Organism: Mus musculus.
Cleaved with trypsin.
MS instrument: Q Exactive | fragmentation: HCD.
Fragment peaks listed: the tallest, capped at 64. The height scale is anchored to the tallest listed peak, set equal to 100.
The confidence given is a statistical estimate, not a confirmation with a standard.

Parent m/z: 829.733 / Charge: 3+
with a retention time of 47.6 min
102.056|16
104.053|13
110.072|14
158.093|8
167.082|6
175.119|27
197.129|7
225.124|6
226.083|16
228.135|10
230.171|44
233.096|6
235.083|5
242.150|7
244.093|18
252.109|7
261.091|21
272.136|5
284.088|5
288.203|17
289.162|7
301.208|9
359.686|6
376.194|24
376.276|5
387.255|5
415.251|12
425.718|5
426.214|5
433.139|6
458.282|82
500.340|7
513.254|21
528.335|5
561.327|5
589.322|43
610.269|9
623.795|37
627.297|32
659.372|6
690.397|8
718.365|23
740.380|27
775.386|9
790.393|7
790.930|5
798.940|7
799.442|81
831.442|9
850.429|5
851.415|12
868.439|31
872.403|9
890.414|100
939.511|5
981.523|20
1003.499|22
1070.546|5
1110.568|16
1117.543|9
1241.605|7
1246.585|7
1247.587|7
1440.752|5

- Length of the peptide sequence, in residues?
  18 residues in total.

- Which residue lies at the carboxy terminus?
  Arginine (R)

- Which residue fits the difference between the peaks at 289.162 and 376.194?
  The residue mass of serine (S) is 87.032, which matches the gap of 87.032.

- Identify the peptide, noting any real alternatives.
  [TMT6plex]-K[Succinyl]MEGDLNEMEIQLNHSNR 90%

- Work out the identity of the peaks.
  y1 175.119 | y2 289.162 | y3 376.194 | y4 513.254 | y5 627.297 | y6 740.380 | y7 868.439 | y8 981.523 | y9 1110.568 | y10 1241.605 | b1 458.282 | b2 589.322 | b3 718.365 | b3++ 359.686 | b4 775.386 | b5 890.414 | b6 1003.499 | b7 1117.543 | b8 1246.585 | b8++ 623.795 | y1-NH3 158.093 | y2-NH3 272.136 | y5-NH3 610.269 | y7-H2O 850.429 | y7-NH3 851.415 | y7-H2O++ 425.718 | y7-NH3++ 426.214 | y13-H2O++ 790.393 | b5-H2O 872.403 | a2 561.327 | int NE-H2O 226.083 | int LN 228.135 | int ME-CO 233.096 | int IQ 242.150 | int NE 244.093 | int NH 252.109 | int ME 261.091 | int MEGD 433.139 | Imm-E 102.056 | Imm-M 104.053 | Imm-H 110.072 | intact tag 230.171 | b8 isotope 1247.587

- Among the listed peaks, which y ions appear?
  y1, y2, y3, y4, y5, y6, y7, y8, y9 and y10.

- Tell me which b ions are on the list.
  b1, b2, b3, b4, b5, b6, b7 and b8.